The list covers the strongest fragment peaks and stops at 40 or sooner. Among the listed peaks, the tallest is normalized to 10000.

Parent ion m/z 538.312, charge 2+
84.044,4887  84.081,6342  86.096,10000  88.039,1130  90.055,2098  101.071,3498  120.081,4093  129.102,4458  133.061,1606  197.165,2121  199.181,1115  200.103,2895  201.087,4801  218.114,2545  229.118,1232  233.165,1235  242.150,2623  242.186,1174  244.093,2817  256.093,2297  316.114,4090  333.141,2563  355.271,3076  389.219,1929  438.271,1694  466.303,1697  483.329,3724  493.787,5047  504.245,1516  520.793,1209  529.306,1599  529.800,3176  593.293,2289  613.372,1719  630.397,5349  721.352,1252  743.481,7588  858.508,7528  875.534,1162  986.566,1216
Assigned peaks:
m/z 84.044: immonium Q-NH3
m/z 84.081: immonium K-NH3
m/z 86.096: immonium L/I
m/z 88.039: immonium D
m/z 90.055: y1
m/z 101.071: immonium Q
m/z 120.081: immonium F
m/z 200.103: y2-H2O
m/z 201.087: y2-NH3
m/z 218.114: y2
m/z 229.118: int LD
m/z 233.165: b4-H2O 2+
m/z 242.150: int LQ
m/z 242.186: b2
m/z 244.093: int DQ
m/z 316.114: y3-NH3
m/z 333.141: y3
m/z 355.271: b3
m/z 389.219: int LQF
m/z 466.303: b4-NH3
m/z 483.329: b4
m/z 493.787: b8 2+
m/z 504.245: int QFLD
m/z 529.306: p-H2O 2+
m/z 529.800: p-NH3 2+
m/z 593.293: y5
m/z 613.372: b5-NH3
m/z 630.397: b5
m/z 721.352: y6
m/z 743.481: b6
m/z 858.508: b7
m/z 986.566: b8
Possible identities: {"KLLQFLDQA": "99%"}
Molecular formula: C50H82N12O14; Intensity explained: 87%; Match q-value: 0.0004; Precursor neutral mass: 1074.609 Da; Residues whose order the peaks leave open: K1-L2

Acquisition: The biological material was derived from Homo sapiens. The analysis was done without digesting the sample with a protease. Peptides were fragmented with HCD and the spectra were recorded on Orbitrap Fusion.